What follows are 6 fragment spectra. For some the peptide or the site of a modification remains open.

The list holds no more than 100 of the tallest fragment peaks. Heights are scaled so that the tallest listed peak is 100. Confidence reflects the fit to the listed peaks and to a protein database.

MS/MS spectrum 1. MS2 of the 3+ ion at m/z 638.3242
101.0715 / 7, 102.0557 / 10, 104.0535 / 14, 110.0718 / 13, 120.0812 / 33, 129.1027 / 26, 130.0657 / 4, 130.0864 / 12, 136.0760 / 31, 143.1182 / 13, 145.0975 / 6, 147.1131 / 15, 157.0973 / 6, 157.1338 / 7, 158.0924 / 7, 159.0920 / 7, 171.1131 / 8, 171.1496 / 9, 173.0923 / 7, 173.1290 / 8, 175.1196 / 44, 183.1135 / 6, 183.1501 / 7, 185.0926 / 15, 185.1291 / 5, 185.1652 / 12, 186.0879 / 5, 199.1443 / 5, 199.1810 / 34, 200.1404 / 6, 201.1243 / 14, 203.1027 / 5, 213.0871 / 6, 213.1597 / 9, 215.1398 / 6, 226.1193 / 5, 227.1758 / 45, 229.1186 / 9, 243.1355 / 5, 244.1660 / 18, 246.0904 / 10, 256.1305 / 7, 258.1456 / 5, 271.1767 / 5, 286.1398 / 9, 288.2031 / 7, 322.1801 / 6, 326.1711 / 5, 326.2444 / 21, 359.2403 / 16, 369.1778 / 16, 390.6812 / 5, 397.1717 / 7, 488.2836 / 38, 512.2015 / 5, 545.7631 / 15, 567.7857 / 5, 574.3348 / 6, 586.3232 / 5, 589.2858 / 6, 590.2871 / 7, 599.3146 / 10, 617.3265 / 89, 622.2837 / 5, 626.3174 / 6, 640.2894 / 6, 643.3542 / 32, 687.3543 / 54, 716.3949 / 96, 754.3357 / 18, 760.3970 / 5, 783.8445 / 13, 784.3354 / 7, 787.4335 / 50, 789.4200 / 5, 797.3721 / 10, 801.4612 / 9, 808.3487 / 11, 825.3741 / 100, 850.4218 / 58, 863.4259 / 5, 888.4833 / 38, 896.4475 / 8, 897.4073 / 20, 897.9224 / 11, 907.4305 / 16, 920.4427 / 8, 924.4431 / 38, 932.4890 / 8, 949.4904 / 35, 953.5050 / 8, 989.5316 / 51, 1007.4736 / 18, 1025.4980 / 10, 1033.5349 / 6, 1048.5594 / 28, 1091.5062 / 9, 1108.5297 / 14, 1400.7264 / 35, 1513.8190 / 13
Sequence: LDD(-18.01)ADKNAVTTAVEEALR
Reliability: weak, 60%
Other candidates: LDDAD(-18.01)KNAVTTAVEEALR (very weak, 25%)
Peak identities under the best match: Imm-E = 102.06 | internal AV-CO = 143.12 | internal TA-CO = 145.10 | internal AL-CO = 157.13 | y1-NH3 = 158.09 | internal AV = 171.11 | internal TA = 173.09 | y1 = 175.12 | internal TT-H2O = 185.09 | internal AL = 185.13 | internal NA = 186.09 | a2 = 201.12 | internal TT = 203.10 | b2 = 229.12 | y2-NH3 = 271.18 | y2 = 288.20 | y3 = 359.24 | a4 = 369.18 | b4 = 397.17 | y4 = 488.28 | b5 = 512.20 | b12-H2O^2 = 590.29 | y5-H2O = 599.31 | y5 = 617.33 | b6-H2O = 622.28 | b6 = 640.29 | y6 = 716.39 | b7 = 754.34 | y7 = 787.43 | b8-NH3 = 808.35 | b8 = 825.37 | y8 = 888.48 | a9 = 896.45 | b9 = 924.44 | y9 = 989.53 | b10-H2O = 1007.47 | b10 = 1025.50 | b11-H2O = 1108.53

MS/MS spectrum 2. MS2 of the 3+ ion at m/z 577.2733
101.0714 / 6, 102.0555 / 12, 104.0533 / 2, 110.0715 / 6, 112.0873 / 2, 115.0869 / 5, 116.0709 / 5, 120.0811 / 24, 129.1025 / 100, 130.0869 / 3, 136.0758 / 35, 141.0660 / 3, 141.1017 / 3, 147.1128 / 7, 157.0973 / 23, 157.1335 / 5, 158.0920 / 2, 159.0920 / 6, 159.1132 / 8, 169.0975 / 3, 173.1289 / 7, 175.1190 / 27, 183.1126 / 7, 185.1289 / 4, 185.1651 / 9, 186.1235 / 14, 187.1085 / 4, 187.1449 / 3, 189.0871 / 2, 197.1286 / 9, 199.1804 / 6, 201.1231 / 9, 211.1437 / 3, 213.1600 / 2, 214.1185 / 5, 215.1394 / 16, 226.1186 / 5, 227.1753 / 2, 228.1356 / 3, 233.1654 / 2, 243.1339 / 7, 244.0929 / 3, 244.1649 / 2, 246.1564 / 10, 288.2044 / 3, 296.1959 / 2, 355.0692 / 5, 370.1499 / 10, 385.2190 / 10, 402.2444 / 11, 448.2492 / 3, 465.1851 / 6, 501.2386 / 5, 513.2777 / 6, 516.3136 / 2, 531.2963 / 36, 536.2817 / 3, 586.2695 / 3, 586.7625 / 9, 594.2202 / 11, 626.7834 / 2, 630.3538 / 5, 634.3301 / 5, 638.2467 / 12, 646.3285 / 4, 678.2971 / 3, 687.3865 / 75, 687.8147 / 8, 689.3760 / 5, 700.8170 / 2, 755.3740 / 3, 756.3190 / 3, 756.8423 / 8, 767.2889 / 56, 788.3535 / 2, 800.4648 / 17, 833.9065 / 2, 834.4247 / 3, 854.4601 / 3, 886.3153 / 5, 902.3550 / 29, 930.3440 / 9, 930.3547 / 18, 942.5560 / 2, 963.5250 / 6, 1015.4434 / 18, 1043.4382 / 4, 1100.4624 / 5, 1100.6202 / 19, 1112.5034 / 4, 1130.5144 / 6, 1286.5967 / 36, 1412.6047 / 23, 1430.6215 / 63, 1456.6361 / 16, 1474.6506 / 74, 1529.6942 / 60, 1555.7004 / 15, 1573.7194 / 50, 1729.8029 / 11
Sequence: GVVGGTEEYLGVENLR with a calcium ion in place of two protons (+37.947 Da); the site is not settled
Reliability: strong, 90%
Protein: Acetyl-CoA carboxylase, putative (Tb08.10K10.720, Q57YR7); Location: 1636-1651
Peak identities: Imm-E = 102.06 | Imm-R-NH3 = 112.09 | a2 = 129.10 | Imm-Y = 136.08 | b2 = 157.10 | y1-NH3 = 158.09 | y1 = 175.12 | internal VGG = 214.12 | internal NL = 228.14 | internal EN = 244.09 | y2 = 288.20 | y3-NH3 = 385.22 | y3 = 402.24 | y4-H2O = 513.28 | y4 = 531.30 | y5 = 630.35 | y6 = 687.39 | b8 = 767.29 | y7 = 800.46 | a9 = 902.36 | b9 = 930.35 | y8 = 963.53 | a10 = 1015.44 | b10 = 1043.44 | b11 = 1100.46 | y9-H2O = 1112.50 | y9 = 1130.51 | y13-H2O = 1456.64 | y13 = 1474.65 | b15 = 1555.70 | y14 = 1573.72 | prec = 1729.80

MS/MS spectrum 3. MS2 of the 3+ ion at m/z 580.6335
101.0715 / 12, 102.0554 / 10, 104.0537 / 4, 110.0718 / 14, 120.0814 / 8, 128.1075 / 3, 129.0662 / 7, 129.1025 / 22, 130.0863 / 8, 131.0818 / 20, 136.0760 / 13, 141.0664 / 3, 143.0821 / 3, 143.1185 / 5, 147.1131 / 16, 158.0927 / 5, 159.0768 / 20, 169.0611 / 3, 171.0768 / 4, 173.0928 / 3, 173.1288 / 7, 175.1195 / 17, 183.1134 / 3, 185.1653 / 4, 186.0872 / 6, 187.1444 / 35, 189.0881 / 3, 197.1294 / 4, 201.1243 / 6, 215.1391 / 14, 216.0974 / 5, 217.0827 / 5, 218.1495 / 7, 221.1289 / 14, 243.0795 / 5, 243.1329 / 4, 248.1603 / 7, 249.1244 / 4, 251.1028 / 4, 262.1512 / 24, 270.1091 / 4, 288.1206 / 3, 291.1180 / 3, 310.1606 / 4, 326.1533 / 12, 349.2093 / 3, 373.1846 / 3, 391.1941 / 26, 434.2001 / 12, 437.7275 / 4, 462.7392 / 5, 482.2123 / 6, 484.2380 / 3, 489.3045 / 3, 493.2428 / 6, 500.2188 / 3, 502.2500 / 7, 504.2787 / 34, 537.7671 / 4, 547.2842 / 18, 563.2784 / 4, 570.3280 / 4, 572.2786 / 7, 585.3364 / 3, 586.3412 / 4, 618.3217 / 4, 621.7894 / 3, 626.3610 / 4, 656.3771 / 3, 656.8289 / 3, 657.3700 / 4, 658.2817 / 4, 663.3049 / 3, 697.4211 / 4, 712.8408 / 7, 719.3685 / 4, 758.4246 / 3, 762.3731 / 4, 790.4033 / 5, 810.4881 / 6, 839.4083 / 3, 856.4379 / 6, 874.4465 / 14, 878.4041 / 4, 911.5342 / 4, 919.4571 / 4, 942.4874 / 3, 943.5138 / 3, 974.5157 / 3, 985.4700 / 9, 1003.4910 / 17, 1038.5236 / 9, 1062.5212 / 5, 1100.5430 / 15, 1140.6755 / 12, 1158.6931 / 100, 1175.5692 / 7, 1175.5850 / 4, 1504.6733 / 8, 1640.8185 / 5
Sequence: VTNIHHYGGTILGS(+27.99)SR
Reliability: moderate, 75%
Other candidates: VTNIHHYGGTILGSS(+27.99)R (very weak, 15%)
Protein: ATP-dependent 6-phosphofructokinase (pfk, O15648); Location: 158-173
Peak identities under the best match: Imm-H = 110.07 | Imm-Y = 136.08 | y1-NH3 = 158.09 | a2 = 173.13 | y1 = 175.12 | b2-H2O = 183.11 | b2 = 201.12 | y2 = 262.15 | y4 = 434.20 | y5 = 547.28 | y12^2 = 656.83 | y10 = 1038.52 | b10-H2O = 1062.52 | y11 = 1175.59 | y15 = 1640.82

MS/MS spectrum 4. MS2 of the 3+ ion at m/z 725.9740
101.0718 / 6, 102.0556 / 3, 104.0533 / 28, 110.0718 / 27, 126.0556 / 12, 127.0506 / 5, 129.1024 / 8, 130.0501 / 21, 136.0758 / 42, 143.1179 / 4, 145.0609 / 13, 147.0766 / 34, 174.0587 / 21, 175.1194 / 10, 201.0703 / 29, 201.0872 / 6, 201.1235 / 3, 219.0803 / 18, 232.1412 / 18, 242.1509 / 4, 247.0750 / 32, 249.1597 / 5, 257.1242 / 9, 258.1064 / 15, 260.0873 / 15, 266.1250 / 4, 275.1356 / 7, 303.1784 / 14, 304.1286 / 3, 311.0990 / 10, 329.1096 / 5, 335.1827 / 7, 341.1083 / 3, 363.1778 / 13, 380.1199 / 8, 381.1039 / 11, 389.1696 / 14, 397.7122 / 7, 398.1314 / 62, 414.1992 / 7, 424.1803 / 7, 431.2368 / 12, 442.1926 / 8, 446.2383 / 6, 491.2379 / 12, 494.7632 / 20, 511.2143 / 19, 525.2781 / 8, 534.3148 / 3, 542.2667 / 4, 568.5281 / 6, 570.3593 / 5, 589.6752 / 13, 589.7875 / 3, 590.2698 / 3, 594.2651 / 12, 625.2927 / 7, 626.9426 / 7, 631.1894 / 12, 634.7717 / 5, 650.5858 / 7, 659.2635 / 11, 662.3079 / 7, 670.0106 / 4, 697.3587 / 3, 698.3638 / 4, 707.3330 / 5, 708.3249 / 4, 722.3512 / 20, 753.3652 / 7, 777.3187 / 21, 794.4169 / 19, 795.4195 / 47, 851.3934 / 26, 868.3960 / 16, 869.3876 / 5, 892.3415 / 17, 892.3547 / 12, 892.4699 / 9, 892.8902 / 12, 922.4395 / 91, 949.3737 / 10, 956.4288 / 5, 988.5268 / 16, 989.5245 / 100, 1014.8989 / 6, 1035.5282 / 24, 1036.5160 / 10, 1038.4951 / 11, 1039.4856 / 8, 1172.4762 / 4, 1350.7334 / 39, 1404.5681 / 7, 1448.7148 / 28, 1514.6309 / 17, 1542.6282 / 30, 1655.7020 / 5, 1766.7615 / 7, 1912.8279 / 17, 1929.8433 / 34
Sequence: MDPGAHQGNDN(+0.98)GLDNNHLQQ
Reliability: moderate, 75%
Other candidates: MDPGAHQGN(+0.98)DNGLDNNHLQQ (very weak, 5%)
Peak identities under the best match: Imm-Q = 101.07 | Imm-M = 104.05 | Imm-H = 110.07 | y1-NH3 = 130.05 | y1 = 147.08 | a2 = 219.08 | b2 = 247.08 | y2-H2O = 257.12 | y2-NH3 = 258.11 | internal GAH = 266.13 | y2 = 275.14 | internal PGAH = 363.18 | y8^2 = 491.24 | y4 = 525.28 | y6 = 753.37 | y7 = 868.40 | y18-H2O^2 = 956.43 | y9 = 1038.50 | y18-NH3 = 1912.83 | y18 = 1929.84

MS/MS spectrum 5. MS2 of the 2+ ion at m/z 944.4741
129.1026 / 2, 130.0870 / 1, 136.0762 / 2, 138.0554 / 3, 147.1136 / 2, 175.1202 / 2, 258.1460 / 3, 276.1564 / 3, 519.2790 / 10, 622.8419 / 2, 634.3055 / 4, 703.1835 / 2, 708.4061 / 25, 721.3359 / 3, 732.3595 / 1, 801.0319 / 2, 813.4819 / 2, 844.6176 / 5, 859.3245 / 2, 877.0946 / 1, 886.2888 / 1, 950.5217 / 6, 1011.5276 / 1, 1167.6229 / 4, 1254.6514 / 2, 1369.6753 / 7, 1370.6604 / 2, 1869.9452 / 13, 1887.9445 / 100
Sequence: RPTVGGPSSTAGVSN(+0.98)GSVEK
Reliability: strong, 90%
Calculated mass: 1886.9334 Da; Mass error: +0.1 ppm; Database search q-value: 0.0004; Protein: Fatty acid elongase 1 (ELO1, Q57UP8); Location: 283-302
Peak identities: y1-H2O = 129.10 | y1-NH3 = 130.09 | y1 = 147.11 | y2-H2O = 258.15 | y2 = 276.16 | y5 = 519.28 | y6 = 634.31 | y7 = 721.34 | b11 = 1011.53 | b13 = 1167.62 | b14 = 1254.65 | b15 = 1369.68 | prec = 1887.94

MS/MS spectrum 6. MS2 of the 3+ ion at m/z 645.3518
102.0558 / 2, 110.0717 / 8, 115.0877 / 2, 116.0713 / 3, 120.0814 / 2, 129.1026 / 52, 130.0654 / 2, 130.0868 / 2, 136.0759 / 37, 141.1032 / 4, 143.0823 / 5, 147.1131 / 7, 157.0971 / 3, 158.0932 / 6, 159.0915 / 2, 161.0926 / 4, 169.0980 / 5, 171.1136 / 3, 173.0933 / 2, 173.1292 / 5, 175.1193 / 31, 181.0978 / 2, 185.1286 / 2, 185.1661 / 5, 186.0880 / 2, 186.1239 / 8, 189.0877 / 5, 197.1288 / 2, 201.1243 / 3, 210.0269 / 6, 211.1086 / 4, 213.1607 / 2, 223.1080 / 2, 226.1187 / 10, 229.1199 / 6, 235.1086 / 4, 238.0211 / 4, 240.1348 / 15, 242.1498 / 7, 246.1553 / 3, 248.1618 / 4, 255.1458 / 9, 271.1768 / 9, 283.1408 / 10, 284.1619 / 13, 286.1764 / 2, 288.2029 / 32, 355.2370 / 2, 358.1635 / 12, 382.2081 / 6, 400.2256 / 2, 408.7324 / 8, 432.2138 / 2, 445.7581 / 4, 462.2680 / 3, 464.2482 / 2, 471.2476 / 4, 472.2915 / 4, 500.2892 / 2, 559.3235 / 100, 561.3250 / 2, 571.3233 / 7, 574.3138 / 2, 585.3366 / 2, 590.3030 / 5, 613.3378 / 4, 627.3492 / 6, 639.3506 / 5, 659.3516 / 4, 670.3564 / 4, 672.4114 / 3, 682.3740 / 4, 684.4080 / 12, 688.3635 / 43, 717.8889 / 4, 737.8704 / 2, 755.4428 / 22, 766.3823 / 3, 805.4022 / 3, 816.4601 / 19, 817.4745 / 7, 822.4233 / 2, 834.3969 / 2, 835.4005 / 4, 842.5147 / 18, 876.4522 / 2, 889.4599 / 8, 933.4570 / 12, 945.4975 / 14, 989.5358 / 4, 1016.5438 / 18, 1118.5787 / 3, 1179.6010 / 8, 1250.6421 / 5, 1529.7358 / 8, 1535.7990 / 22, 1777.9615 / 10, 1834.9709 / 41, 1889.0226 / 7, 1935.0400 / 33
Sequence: VGGK(+57.02)TAIAYAEKEPSSLR
Reliability: weak, 55%
Other candidates: (+57.02)-VGGKTAIAYAEKEPSSLR (very weak, 20%)
Peak identities under the best match: Imm-E = 102.06 | a2 = 129.10 | Imm-Y = 136.08 | b2 = 157.10 | y1-NH3 = 158.09 | internal TA = 173.09 | internal SL-CO = 173.13 | y1 = 175.12 | internal AI = 185.13 | a3 = 186.12 | internal SL = 201.12 | internal AY = 235.11 | y2-NH3 = 271.18 | internal TAI = 286.18 | y2 = 288.20 | b4-NH3 = 382.21 | y7-NH3^2 = 400.23 | y7^2 = 408.73 | y4 = 462.27 | y8-H2O^2 = 464.25 | a5 = 472.29 | b5 = 500.29 | y5 = 559.32 | b6 = 571.32 | y15^3 = 574.31 | y10^2 = 590.30 | prec-H2O^3 = 639.35 | y6-H2O = 670.36 | y12^2 = 682.37 | b7 = 684.41 | y6 = 688.36 | y13^2 = 717.89 | b8 = 755.44 | y7 = 816.46 | y16^2 = 889.46 | y8 = 945.50 | b10 = 989.54 | y9 = 1016.54 | b11 = 1118.58 | y10 = 1179.60 | y11 = 1250.64 | y14 = 1535.80 | y16 = 1777.96 | y17 = 1834.97

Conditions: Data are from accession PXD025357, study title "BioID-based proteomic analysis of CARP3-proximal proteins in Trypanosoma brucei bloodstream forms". Sample origin: Trypanosoma brucei. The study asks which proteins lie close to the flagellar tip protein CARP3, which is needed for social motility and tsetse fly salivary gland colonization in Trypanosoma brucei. BioID streptavidin enrichment; short SDS-PAGE single band, reduction, alkylation, in-gel trypsin digest; nanoLC C18 108 min gradient on Q Exactive, positive mode, top-12 data-dependent HCD. Protein cleavage by trypsin. The instrument used was Q Exactive. Where isotope peaks gave a fragment's charge, it was converted to its singly charged m/z.